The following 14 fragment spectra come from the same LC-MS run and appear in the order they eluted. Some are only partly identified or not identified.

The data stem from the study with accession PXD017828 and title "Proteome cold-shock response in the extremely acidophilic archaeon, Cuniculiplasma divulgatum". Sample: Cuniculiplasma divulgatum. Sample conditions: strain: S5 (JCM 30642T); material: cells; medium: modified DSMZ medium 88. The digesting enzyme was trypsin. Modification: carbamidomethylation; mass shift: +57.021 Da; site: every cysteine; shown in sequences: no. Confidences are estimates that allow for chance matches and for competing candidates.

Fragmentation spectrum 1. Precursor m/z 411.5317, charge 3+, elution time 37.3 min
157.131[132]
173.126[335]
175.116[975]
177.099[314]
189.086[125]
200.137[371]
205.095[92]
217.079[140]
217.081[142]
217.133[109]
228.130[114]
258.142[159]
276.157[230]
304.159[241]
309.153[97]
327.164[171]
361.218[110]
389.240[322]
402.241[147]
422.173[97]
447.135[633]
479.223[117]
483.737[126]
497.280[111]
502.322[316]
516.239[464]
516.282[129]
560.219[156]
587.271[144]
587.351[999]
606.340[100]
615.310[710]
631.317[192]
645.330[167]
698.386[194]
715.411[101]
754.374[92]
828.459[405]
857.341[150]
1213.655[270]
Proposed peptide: CPYHSNLSVR
P(correct): 60%
Measured neutral mass: 1231.573 Da
Peaks accounted for:
157.131[132] <unknown>
173.126[335] <unknown>
175.116[975] <y1>
177.099[314] <unknown>
189.086[125] <unknown>
200.137[371] <unknown>
205.095[92] <unknown>
217.079[140] <unknown>
217.081[142] <unknown>
217.133[109] <unknown>
228.130[114] <unknown>
258.142[159] <unknown>
276.157[230] <unknown>
304.159[241] <unknown>
309.153[97] <unknown>
327.164[171] <unknown>
361.218[110] <y3>
389.240[322] <unknown>
402.241[147] <unknown>
422.173[97] <unknown>
447.135[633] <unknown>
479.223[117] <unknown>
483.737[126] <unknown>
497.280[111] <unknown>
502.322[316] <unknown>
516.239[464] <unknown>
516.282[129] <unknown>
560.219[156] <unknown>
587.271[144] <unknown>
587.351[999] <unknown>
606.340[100] <unknown>
615.310[710] <unknown>
631.317[192] <unknown>
645.330[167] <unknown>
698.386[194] <unknown>
715.411[101] <unknown>
754.374[92] <unknown>
828.459[405] <unknown>
857.341[150] <unknown>
1213.655[270] <unknown>

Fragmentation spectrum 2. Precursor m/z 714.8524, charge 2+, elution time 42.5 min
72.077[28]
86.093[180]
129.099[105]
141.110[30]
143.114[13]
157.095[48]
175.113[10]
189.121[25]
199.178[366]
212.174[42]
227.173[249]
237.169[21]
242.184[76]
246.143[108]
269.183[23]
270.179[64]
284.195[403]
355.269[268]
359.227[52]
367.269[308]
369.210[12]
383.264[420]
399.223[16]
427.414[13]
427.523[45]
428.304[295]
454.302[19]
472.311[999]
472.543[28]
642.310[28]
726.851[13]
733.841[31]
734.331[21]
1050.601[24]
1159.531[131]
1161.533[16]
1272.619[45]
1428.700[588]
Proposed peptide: GVIDVSSSSYESAK
P(correct): 60%
Measured neutral mass: 1427.690 Da
Peaks accounted for:
72.077[28] <unknown>
86.093[180] <unknown>
129.099[105] <unknown>
141.110[30] <unknown>
143.114[13] <unknown>
157.095[48] <b2>
175.113[10] <unknown>
189.121[25] <unknown>
199.178[366] <unknown>
212.174[42] <unknown>
227.173[249] <unknown>
237.169[21] <unknown>
242.184[76] <a3>
246.143[108] <unknown>
269.183[23] <unknown>
270.179[64] <b3>
284.195[403] <unknown>
355.269[268] <unknown>
359.227[52] <unknown>
367.269[308] <unknown>
369.210[12] <unknown>
383.264[420] <unknown>
399.223[16] <unknown>
427.414[13] <unknown>
427.523[45] <unknown>
428.304[295] <unknown>
454.302[19] <unknown>
472.311[999] <unknown>
472.543[28] <unknown>
642.310[28] <unknown>
726.851[13] <unknown>
733.841[31] <unknown>
734.331[21] <unknown>
1050.601[24] <unknown>
1159.531[131] <y11>
1161.533[16] <unknown>
1272.619[45] <y12>
1428.700[588] <unknown>

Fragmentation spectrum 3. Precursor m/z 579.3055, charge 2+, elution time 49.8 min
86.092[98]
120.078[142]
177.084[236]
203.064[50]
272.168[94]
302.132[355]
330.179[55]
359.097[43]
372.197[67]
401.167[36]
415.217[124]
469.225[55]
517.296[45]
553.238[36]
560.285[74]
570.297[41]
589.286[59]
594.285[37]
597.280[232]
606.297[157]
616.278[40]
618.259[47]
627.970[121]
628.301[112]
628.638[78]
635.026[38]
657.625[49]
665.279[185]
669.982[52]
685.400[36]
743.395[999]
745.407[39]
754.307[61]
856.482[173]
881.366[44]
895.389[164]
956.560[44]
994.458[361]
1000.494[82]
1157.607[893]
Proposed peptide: SDVLPELEQK
P(correct): 90%
Mods: none
Chemical formula: C50H84N12O19
Species: Cuniculiplasma divulgatum
Measured neutral mass: 1156.596 Da
Residues the ladder does not order: S1-D2, P5-E6, L7-K10
Peaks accounted for:
86.092[98] <unknown>
120.078[142] <unknown>
177.084[236] <unknown>
203.064[50] <b2>
272.168[94] <unknown>
302.132[355] <b3>
330.179[55] <unknown>
359.097[43] <unknown>
372.197[67] <y6^2>
401.167[36] <unknown>
415.217[124] <b4>
469.225[55] <internal PELE>
517.296[45] <y4>
553.238[36] <unknown>
560.285[74] <unknown>
570.297[41] <prec-H2O^2>
589.286[59] <unknown>
594.285[37] <unknown>
597.280[232] <unknown>
606.297[157] <unknown>
616.278[40] <unknown>
618.259[47] <unknown>
627.970[121] <unknown>
628.301[112] <unknown>
628.638[78] <unknown>
635.026[38] <unknown>
657.625[49] <unknown>
665.279[185] <unknown>
669.982[52] <unknown>
685.400[36] <unknown>
743.395[999] <y6>
745.407[39] <unknown>
754.307[61] <unknown>
856.482[173] <y7>
881.366[44] <unknown>
895.389[164] <unknown>
956.560[44] <unknown>
994.458[361] <b9-NH3>
1000.494[82] <unknown>
1157.607[893] <unknown>

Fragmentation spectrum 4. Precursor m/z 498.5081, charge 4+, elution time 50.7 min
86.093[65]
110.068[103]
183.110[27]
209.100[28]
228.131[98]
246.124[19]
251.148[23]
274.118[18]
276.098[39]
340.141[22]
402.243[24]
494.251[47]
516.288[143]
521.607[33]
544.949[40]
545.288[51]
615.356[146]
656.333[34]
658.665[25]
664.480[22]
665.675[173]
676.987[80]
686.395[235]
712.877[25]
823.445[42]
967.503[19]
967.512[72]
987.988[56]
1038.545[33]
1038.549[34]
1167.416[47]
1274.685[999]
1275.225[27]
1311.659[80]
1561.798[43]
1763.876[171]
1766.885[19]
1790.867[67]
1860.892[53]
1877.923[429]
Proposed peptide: INMAHLCIAGSHAVNGVAR
P(correct): 99%
Mods: only the fixed ones
Chemical formula: C83H139N29O24S2
Species: Oryctolagus cuniculus
Measured neutral mass: 1990.003 Da
Residues the ladder does not order: C7-I8, G10-S11, G16-R19
Peaks accounted for:
86.093[65] <unknown>
110.068[103] <unknown>
183.110[27] <unknown>
209.100[28] <unknown>
228.131[98] <b2>
246.124[19] <unknown>
251.148[23] <internal HL>
274.118[18] <unknown>
276.098[39] <unknown>
340.141[22] <internal MAH>
402.243[24] <y4>
494.251[47] <prec-NH3^4>
516.288[143] <y5>
521.607[33] <unknown>
544.949[40] <y16^3>
545.288[51] <y16^3 isotope>
615.356[146] <y6>
656.333[34] <y13^2>
658.665[25] <unknown>
664.480[22] <unknown>
665.675[173] <unknown>
676.987[80] <unknown>
686.395[235] <y7>
712.877[25] <y14^2>
823.445[42] <y8>
967.503[19] <y10>
967.512[72] <unknown>
987.988[56] <unknown>
1038.545[33] <y11>
1038.549[34] <unknown>
1167.416[47] <unknown>
1274.685[999] <unknown>
1275.225[27] <unknown>
1311.659[80] <y13>
1561.798[43] <y15>
1763.876[171] <y17>
1766.885[19] <unknown>
1790.867[67] <unknown>
1860.892[53] <y18-NH3>
1877.923[429] <y18>

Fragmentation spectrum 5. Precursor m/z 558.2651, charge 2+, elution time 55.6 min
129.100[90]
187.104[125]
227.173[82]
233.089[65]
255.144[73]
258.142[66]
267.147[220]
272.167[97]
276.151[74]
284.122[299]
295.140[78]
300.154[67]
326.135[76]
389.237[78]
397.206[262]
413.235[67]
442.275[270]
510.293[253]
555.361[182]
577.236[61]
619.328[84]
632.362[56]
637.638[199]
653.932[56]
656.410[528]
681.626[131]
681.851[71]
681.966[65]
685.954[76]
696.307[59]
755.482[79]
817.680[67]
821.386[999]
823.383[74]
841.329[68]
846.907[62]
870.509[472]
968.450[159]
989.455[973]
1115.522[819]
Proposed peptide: FFSDAMEIR
P(correct): 90%
Mods: none
Chemical formula: C50H74N12O15S
Species: Cuniculiplasma divulgatum
Measured neutral mass: 1114.516 Da
Residues the ladder does not order: S3-D4, A5-R9
Peaks accounted for:
129.100[90] <unknown>
187.104[125] <unknown>
227.173[82] <unknown>
233.089[65] <unknown>
255.144[73] <unknown>
258.142[66] <unknown>
267.147[220] <a2>
272.167[97] <unknown>
276.151[74] <unknown>
284.122[299] <unknown>
295.140[78] <b2>
300.154[67] <unknown>
326.135[76] <unknown>
389.237[78] <unknown>
397.206[262] <unknown>
413.235[67] <unknown>
442.275[270] <unknown>
510.293[253] <unknown>
555.361[182] <unknown>
577.236[61] <unknown>
619.328[84] <y5>
632.362[56] <unknown>
637.638[199] <unknown>
653.932[56] <unknown>
656.410[528] <unknown>
681.626[131] <unknown>
681.851[71] <unknown>
681.966[65] <unknown>
685.954[76] <unknown>
696.307[59] <unknown>
755.482[79] <unknown>
817.680[67] <unknown>
821.386[999] <y7>
823.383[74] <unknown>
841.329[68] <unknown>
846.907[62] <unknown>
870.509[472] <unknown>
968.450[159] <y8>
989.455[973] <unknown>
1115.522[819] <prec>

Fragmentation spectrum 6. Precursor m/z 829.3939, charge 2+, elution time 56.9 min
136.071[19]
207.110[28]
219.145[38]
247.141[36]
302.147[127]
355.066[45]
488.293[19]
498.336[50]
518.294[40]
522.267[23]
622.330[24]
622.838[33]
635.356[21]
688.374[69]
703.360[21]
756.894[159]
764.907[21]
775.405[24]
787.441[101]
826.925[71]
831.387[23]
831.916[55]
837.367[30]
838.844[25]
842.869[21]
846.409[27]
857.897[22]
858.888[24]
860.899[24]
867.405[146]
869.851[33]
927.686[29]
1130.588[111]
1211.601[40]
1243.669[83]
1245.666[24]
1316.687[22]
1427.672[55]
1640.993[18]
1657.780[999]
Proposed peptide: VMSEDSSSSIIEFAR
P(correct): 90%
Mods: none
Chemical formula: C69H112N18O27S
Measured neutral mass: 1656.773 Da
Residues the ladder does not order: V1-M2, S3-E4, D5-I10, E12-R15
Peaks accounted for:
136.071[19] <unknown>
207.110[28] <unknown>
219.145[38] <unknown>
247.141[36] <unknown>
302.147[127] <unknown>
355.066[45] <unknown>
488.293[19] <unknown>
498.336[50] <unknown>
518.294[40] <unknown>
522.267[23] <y4>
622.330[24] <unknown>
622.838[33] <unknown>
635.356[21] <y5>
688.374[69] <unknown>
703.360[21] <unknown>
756.894[159] <unknown>
764.907[21] <unknown>
775.405[24] <unknown>
787.441[101] <unknown>
826.925[71] <unknown>
831.387[23] <unknown>
831.916[55] <unknown>
837.367[30] <unknown>
838.844[25] <unknown>
842.869[21] <unknown>
846.409[27] <unknown>
857.897[22] <unknown>
858.888[24] <unknown>
860.899[24] <unknown>
867.405[146] <unknown>
869.851[33] <unknown>
927.686[29] <unknown>
1130.588[111] <unknown>
1211.601[40] <y11>
1243.669[83] <unknown>
1245.666[24] <unknown>
1316.687[22] <unknown>
1427.672[55] <y13>
1640.993[18] <unknown>
1657.780[999] <prec>

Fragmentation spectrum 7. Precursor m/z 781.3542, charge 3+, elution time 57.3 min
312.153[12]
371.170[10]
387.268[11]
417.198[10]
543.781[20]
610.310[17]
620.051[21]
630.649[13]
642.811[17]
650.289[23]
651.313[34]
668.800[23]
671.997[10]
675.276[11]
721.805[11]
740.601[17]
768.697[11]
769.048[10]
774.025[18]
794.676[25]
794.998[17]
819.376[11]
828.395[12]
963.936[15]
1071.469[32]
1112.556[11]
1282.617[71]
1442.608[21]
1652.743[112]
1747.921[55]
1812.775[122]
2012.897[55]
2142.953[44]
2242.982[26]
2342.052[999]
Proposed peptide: VTESLCPICVDDEKFDQMR
P(correct): 90%
Mods: only the fixed ones
Chemical formula: C97H156N26O35S3
Species: Cuniculiplasma divulgatum
Measured neutral mass: 2341.041 Da
Residues the ladder does not order: P7-I8, C9-R19
Peaks accounted for:
312.153[12] <b3-H2O>
371.170[10] <unknown>
387.268[11] <unknown>
417.198[10] <b4>
543.781[20] <unknown>
610.310[17] <unknown>
620.051[21] <unknown>
630.649[13] <unknown>
642.811[17] <unknown>
650.289[23] <unknown>
651.313[34] <unknown>
668.800[23] <unknown>
671.997[10] <unknown>
675.276[11] <unknown>
721.805[11] <y11^2>
740.601[17] <unknown>
768.697[11] <unknown>
769.048[10] <unknown>
774.025[18] <unknown>
794.676[25] <unknown>
794.998[17] <unknown>
819.376[11] <unknown>
828.395[12] <unknown>
963.936[15] <unknown>
1071.469[32] <y17^2>
1112.556[11] <unknown>
1282.617[71] <unknown>
1442.608[21] <y11>
1652.743[112] <y13>
1747.921[55] <unknown>
1812.775[122] <y14>
2012.897[55] <y16>
2142.953[44] <unknown>
2242.982[26] <y18>
2342.052[999] <prec>

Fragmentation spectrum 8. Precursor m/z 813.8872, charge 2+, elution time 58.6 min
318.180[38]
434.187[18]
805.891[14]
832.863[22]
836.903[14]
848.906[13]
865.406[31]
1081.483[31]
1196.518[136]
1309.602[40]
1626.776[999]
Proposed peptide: AVFIDSEGNFIDGDK
P(correct): 90%
Mods: none
Chemical formula: C72H107N17O26
Species: Cuniculiplasma divulgatum
Measured neutral mass: 1625.760 Da
Residues the ladder does not order: A1-F3, S6-E7, G8-I11, D12-K15
Peaks accounted for:
318.180[38] <b3>
434.187[18] <y4>
805.891[14] <unknown>
832.863[22] <unknown>
836.903[14] <unknown>
848.906[13] <unknown>
865.406[31] <y8>
1081.483[31] <y10>
1196.518[136] <y11>
1309.602[40] <y12>
1626.776[999] <prec>

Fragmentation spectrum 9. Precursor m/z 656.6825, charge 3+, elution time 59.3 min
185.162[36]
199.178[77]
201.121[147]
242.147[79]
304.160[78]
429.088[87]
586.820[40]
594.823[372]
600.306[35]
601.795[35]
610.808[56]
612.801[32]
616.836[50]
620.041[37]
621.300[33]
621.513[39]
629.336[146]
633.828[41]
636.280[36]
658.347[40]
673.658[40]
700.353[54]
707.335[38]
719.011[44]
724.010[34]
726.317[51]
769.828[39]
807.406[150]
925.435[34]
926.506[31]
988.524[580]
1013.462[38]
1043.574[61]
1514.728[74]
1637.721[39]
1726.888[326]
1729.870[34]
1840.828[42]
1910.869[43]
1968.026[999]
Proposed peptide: IQIVDTPGLLDRPMDER
P(correct): 90%
Mods: none
Chemical formula: C84H142N24O28S
Measured neutral mass: 1967.026 Da
Residues the ladder does not order: I1-Q2, T6-D15, E16-R17
Peaks accounted for:
185.162[36] <unknown>
199.178[77] <unknown>
201.121[147] <unknown>
242.147[79] <b2>
304.160[78] <y2>
429.088[87] <unknown>
586.820[40] <unknown>
594.823[372] <unknown>
600.306[35] <unknown>
601.795[35] <unknown>
610.808[56] <unknown>
612.801[32] <unknown>
616.836[50] <unknown>
620.041[37] <unknown>
621.300[33] <unknown>
621.513[39] <unknown>
629.336[146] <unknown>
633.828[41] <unknown>
636.280[36] <unknown>
658.347[40] <unknown>
673.658[40] <unknown>
700.353[54] <y12^2>
707.335[38] <unknown>
719.011[44] <unknown>
724.010[34] <unknown>
726.317[51] <unknown>
769.828[39] <unknown>
807.406[150] <y14^2>
925.435[34] <unknown>
926.506[31] <unknown>
988.524[580] <unknown>
1013.462[38] <unknown>
1043.574[61] <unknown>
1514.728[74] <y13>
1637.721[39] <unknown>
1726.888[326] <y15>
1729.870[34] <unknown>
1840.828[42] <unknown>
1910.869[43] <unknown>
1968.026[999] <prec>

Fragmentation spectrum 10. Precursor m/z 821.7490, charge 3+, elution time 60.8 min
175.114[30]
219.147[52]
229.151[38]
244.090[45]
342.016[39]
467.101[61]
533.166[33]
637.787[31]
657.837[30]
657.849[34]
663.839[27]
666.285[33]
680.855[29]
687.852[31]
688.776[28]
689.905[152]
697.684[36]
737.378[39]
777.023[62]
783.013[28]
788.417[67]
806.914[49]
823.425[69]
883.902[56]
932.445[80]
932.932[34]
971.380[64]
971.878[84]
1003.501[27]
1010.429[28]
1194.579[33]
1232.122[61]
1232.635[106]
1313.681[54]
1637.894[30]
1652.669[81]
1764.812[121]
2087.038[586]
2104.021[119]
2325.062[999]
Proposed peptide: DYTFLEGPPTANGIPHVGHALTR
P(correct): 60%
Other possibilities: AGFNPKFLDAYPHELSGGMKQR, probability 10%
Measured neutral mass: 2462.225 Da
Peaks accounted for, assuming the first:
175.114[30] <unknown>
219.147[52] <unknown>
229.151[38] <unknown>
244.090[45] <unknown>
342.016[39] <unknown>
467.101[61] <unknown>
533.166[33] <unknown>
637.787[31] <unknown>
657.837[30] <unknown>
657.849[34] <unknown>
663.839[27] <unknown>
666.285[33] <unknown>
680.855[29] <unknown>
687.852[31] <unknown>
688.776[28] <unknown>
689.905[152] <unknown>
697.684[36] <unknown>
737.378[39] <unknown>
777.023[62] <unknown>
783.013[28] <unknown>
788.417[67] <unknown>
806.914[49] <unknown>
823.425[69] <unknown>
883.902[56] <unknown>
932.445[80] <unknown>
932.932[34] <unknown>
971.380[64] <unknown>
971.878[84] <unknown>
1003.501[27] <unknown>
1010.429[28] <unknown>
1194.579[33] <unknown>
1232.122[61] <prec^2>
1232.635[106] <unknown>
1313.681[54] <unknown>
1637.894[30] <y16>
1652.669[81] <unknown>
1764.812[121] <unknown>
2087.038[586] <unknown>
2104.021[119] <unknown>
2325.062[999] <unknown>

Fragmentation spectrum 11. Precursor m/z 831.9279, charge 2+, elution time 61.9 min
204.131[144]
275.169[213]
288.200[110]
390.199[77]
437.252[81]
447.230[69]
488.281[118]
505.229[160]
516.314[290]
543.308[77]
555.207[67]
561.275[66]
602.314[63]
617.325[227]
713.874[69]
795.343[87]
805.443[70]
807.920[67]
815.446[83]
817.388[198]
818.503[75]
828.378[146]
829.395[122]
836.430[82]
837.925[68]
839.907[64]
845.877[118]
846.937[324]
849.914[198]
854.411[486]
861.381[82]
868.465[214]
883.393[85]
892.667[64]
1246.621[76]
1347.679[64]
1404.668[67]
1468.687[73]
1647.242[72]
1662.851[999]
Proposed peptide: TTITALESIDENISR
P(correct): 60%
Measured neutral mass: 1661.841 Da
Peaks accounted for:
204.131[144] <unknown>
275.169[213] <unknown>
288.200[110] <unknown>
390.199[77] <unknown>
437.252[81] <unknown>
447.230[69] <unknown>
488.281[118] <b5>
505.229[160] <unknown>
516.314[290] <unknown>
543.308[77] <unknown>
555.207[67] <unknown>
561.275[66] <unknown>
602.314[63] <unknown>
617.325[227] <unknown>
713.874[69] <unknown>
795.343[87] <unknown>
805.443[70] <unknown>
807.920[67] <unknown>
815.446[83] <unknown>
817.388[198] <unknown>
818.503[75] <unknown>
828.378[146] <unknown>
829.395[122] <y7-NH3>
836.430[82] <unknown>
837.925[68] <unknown>
839.907[64] <unknown>
845.877[118] <unknown>
846.937[324] <unknown>
849.914[198] <unknown>
854.411[486] <unknown>
861.381[82] <unknown>
868.465[214] <unknown>
883.393[85] <unknown>
892.667[64] <unknown>
1246.621[76] <y11>
1347.679[64] <y12>
1404.668[67] <unknown>
1468.687[73] <unknown>
1647.242[72] <unknown>
1662.851[999] <prec>

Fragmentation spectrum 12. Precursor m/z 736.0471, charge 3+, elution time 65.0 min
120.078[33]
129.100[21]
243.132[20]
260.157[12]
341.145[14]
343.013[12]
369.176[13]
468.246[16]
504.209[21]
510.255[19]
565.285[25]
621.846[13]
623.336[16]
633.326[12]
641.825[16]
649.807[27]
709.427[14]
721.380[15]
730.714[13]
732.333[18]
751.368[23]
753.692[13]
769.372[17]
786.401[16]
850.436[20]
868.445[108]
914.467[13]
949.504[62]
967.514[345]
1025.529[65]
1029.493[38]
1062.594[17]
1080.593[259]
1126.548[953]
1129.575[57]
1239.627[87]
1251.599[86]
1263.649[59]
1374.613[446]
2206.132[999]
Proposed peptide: EELKPGDVVIPDQYIDFTK
P(correct): 99%
Mods: none
Chemical formula: C101H156N22O33
Species: Cuniculiplasma divulgatum
Measured neutral mass: 2205.119 Da
Residues the ladder does not order: E1-D7, D16-K19
Peaks accounted for:
120.078[33] <unknown>
129.100[21] <unknown>
243.132[20] <internal EL>
260.157[12] <unknown>
341.145[14] <internal PDQ>
343.013[12] <unknown>
369.176[13] <internal PGDV>
468.246[16] <internal PGDVV>
504.209[21] <internal PDQY>
510.255[19] <y4>
565.285[25] <unknown>
621.846[13] <unknown>
623.336[16] <y5>
633.326[12] <unknown>
641.825[16] <unknown>
649.807[27] <unknown>
709.427[14] <unknown>
721.380[15] <unknown>
730.714[13] <unknown>
732.333[18] <unknown>
751.368[23] <b7-H2O>
753.692[13] <unknown>
769.372[17] <b7>
786.401[16] <y6>
850.436[20] <b8-H2O>
868.445[108] <b8>
914.467[13] <y7>
949.504[62] <b9-H2O>
967.514[345] <b9>
1025.529[65] <unknown>
1029.493[38] <y8>
1062.594[17] <b10-H2O>
1080.593[259] <b10>
1126.548[953] <y9>
1129.575[57] <unknown>
1239.627[87] <y10>
1251.599[86] <unknown>
1263.649[59] <unknown>
1374.613[446] <unknown>
2206.132[999] <prec>

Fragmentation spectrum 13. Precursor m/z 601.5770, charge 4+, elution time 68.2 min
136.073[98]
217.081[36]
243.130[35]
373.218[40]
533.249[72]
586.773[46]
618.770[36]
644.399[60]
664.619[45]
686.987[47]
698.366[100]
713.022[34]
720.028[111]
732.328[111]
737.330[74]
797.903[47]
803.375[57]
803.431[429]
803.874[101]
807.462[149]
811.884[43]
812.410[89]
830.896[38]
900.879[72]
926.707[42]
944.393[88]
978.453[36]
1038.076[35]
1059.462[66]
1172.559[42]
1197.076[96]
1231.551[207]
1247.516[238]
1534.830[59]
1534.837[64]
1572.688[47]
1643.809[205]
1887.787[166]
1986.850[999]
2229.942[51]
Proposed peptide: ESIPEATEILDKIPVITHNQR
P(correct): 60%
Measured neutral mass: 2402.279 Da
Peaks accounted for:
136.073[98] <unknown>
217.081[36] <b2>
243.130[35] <unknown>
373.218[40] <unknown>
533.249[72] <unknown>
586.773[46] <unknown>
618.770[36] <unknown>
644.399[60] <unknown>
664.619[45] <unknown>
686.987[47] <unknown>
698.366[100] <unknown>
713.022[34] <unknown>
720.028[111] <unknown>
732.328[111] <unknown>
737.330[74] <unknown>
797.903[47] <unknown>
803.375[57] <unknown>
803.431[429] <unknown>
803.874[101] <unknown>
807.462[149] <unknown>
811.884[43] <unknown>
812.410[89] <unknown>
830.896[38] <unknown>
900.879[72] <unknown>
926.707[42] <unknown>
944.393[88] <unknown>
978.453[36] <unknown>
1038.076[35] <unknown>
1059.462[66] <unknown>
1172.559[42] <unknown>
1197.076[96] <unknown>
1231.551[207] <unknown>
1247.516[238] <unknown>
1534.830[59] <unknown>
1534.837[64] <unknown>
1572.688[47] <unknown>
1643.809[205] <unknown>
1887.787[166] <unknown>
1986.850[999] <unknown>
2229.942[51] <unknown>

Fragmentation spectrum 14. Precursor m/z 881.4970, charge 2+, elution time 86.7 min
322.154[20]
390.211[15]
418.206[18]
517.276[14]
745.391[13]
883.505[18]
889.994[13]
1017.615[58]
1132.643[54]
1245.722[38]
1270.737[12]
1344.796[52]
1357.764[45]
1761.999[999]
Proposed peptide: FGGGVVLDPVYILLSGR
P(correct): 90%
Mods: none
Chemical formula: C83H132N20O22
Species: Cuniculiplasma divulgatum
Measured neutral mass: 1760.979 Da
Residues the ladder does not order: F1-V5, P9-R17
Peaks accounted for:
322.154[20] <unknown>
390.211[15] <unknown>
418.206[18] <b5>
517.276[14] <b6>
745.391[13] <b8>
883.505[18] <unknown>
889.994[13] <unknown>
1017.615[58] <y9>
1132.643[54] <y10>
1245.722[38] <y11>
1270.737[12] <unknown>
1344.796[52] <y12>
1357.764[45] <unknown>
1761.999[999] <prec>